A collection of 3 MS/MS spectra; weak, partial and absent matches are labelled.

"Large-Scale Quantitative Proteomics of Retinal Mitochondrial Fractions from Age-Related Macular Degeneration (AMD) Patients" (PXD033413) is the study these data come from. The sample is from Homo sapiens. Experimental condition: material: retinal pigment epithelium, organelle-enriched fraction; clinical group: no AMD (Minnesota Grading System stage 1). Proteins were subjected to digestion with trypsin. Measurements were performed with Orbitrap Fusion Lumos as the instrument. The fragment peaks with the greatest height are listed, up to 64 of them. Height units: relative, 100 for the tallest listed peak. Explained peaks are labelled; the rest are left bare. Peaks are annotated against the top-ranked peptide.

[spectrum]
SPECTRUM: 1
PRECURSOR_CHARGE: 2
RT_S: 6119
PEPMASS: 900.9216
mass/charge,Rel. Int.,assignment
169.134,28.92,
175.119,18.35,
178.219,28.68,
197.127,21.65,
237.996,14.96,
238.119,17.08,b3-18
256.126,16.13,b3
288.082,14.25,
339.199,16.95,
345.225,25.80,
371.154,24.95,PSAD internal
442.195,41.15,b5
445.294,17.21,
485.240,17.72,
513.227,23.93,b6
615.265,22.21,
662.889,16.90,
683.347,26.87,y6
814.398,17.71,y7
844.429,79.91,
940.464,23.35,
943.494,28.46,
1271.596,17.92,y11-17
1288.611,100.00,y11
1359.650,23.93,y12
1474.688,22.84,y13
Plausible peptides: {"APSADAPMFVMGVNHEK": "90%"}

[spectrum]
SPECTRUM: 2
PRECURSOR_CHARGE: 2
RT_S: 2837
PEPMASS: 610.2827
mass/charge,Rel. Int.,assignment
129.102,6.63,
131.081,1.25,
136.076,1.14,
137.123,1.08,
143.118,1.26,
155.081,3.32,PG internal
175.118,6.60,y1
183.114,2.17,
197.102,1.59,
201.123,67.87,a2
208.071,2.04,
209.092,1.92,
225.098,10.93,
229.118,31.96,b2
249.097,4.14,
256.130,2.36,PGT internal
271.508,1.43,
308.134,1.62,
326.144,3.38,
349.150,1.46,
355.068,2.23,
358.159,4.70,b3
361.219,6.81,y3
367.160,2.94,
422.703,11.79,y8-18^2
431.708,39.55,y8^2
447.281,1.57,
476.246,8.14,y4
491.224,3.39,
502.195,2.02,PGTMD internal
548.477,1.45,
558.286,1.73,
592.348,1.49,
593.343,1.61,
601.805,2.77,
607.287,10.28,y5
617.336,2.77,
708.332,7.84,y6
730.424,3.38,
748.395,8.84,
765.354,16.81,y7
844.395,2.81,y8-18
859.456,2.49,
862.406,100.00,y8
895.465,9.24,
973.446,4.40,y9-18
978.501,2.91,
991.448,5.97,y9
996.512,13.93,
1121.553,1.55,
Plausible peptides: {"DLEPGTMDSVR": "99%"}

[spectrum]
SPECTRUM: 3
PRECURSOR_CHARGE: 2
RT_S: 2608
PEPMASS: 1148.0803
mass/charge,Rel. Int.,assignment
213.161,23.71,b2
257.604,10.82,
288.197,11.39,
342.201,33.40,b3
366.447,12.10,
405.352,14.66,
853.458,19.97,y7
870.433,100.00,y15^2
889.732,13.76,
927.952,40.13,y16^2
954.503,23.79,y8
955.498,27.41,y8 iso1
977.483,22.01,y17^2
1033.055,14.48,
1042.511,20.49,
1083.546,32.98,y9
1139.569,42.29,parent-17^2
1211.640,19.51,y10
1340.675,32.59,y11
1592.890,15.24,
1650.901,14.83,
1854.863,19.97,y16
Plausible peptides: {"LVEVN[Deamidated]GENVEKETHQQVVSR": "40%"}